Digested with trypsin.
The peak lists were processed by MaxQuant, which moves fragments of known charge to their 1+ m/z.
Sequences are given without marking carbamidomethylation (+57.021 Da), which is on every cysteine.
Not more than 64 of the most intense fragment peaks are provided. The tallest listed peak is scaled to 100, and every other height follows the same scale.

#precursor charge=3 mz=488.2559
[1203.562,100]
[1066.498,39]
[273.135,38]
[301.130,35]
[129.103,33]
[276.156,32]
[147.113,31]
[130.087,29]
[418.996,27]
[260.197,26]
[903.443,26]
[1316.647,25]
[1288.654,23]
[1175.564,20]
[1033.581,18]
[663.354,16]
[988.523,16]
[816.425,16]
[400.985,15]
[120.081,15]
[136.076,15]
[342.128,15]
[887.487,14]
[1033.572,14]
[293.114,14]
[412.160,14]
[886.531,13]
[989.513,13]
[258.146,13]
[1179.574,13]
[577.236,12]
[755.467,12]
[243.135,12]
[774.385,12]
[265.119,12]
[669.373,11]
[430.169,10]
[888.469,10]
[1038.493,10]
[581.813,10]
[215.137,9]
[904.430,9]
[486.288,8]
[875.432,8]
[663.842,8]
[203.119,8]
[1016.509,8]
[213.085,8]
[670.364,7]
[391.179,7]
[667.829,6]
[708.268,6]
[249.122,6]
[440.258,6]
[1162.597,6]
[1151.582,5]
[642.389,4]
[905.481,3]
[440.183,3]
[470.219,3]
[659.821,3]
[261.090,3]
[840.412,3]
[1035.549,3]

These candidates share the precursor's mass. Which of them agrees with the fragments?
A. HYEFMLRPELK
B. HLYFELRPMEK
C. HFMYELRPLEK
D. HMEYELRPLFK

A, which is HYEFMLRPELK. Per candidate, the matched b and y ions number 15 for A, 4 for B, 8 for C and 3 for D.

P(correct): 0.99
Annotated peaks: 120.08 -> imm(F); 129.10 -> y1-H2O; 130.09 -> y1-NH3; 136.08 -> imm(Y); 147.11 -> y1; 215.14 -> EL-CO internal; 243.14 -> EL internal; 260.20 -> y2; 265.12 -> YE-CO internal; 273.14 -> a2; 293.11 -> YE internal; 301.13 -> b2; 412.16 -> b3-H2O; 430.17 -> b3; 486.29 -> y4; 577.24 -> b4; 581.81 -> y9 2+; 642.39 -> y5; 663.35 -> y10 2+; 708.27 -> b5; 755.47 -> y6; 886.53 -> y7; 1033.58 -> y8; 1175.56 -> a9; 1203.56 -> b9; 1316.65 -> b10